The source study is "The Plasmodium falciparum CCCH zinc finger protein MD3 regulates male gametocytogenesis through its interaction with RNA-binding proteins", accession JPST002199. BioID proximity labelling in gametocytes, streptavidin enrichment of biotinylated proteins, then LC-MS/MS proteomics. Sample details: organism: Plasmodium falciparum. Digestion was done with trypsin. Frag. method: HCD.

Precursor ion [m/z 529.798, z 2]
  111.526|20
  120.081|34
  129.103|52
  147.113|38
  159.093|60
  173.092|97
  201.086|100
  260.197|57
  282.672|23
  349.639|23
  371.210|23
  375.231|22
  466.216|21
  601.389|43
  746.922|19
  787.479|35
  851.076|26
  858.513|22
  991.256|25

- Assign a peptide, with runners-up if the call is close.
  1. AEAWIIDIK | 99%

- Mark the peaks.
  - 129.103: y1-H2O
- 147.113: y1
- 159.093: Imm-W
- 173.092: a2
- 201.086: b2
- 260.197: y2
- 371.210: int(AWI)
- 375.231: y3
- 601.389: y5
- 787.479: y6
- 858.513: y7